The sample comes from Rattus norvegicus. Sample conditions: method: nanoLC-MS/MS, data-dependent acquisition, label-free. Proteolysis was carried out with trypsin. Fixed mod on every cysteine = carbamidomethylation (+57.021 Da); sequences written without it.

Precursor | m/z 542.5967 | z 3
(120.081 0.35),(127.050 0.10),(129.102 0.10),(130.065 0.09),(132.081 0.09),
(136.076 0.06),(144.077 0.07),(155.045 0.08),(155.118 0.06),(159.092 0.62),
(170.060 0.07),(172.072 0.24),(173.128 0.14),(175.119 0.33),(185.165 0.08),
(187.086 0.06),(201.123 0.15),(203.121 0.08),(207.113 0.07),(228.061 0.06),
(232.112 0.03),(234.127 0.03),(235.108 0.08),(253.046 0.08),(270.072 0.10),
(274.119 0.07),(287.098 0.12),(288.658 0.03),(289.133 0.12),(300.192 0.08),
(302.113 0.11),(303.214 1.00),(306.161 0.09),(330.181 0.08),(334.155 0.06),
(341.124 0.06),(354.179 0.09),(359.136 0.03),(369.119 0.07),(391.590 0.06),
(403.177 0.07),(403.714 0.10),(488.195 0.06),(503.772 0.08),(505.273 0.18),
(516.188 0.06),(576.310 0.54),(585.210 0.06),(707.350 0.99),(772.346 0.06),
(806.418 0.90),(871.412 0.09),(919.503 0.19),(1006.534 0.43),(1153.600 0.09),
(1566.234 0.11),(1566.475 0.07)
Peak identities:
y1 +R 175.119
y2 +K 303.214
y4 +SD 505.273
y5 +A 576.310
y5^2 288.658
y6 +M 707.350
y6^2 354.179
y7 +V 806.418
y7^2 403.714
y8 +I 919.503
y9 +S 1006.534
y9^2 503.772
y10 +F 1153.600
b2 +NG 172.072
b3 +D 287.098
b2-NH3 155.045
b3-NH3 270.072
a2 144.077
int(SI-CO) 173.128
int(SI) 201.123
int(FS-CO) 207.113
int(FS) 235.108
int(DW-CO) 274.119
int(SIV) 300.192
int(DW) 302.113
int(WF-CO) 306.161
int(WF) 334.155
int(GDW) 359.136
immonium F 120.081
immonium W 159.092
Shortlist:
- NGDWFSIVMASDKR, probability 0.99
PTMs: none | Precursor error: +0.9 ppm | Backbone bonds with an ion: 11 of 13 | Residues whose order the peaks leave open: N1-G2, S11-D12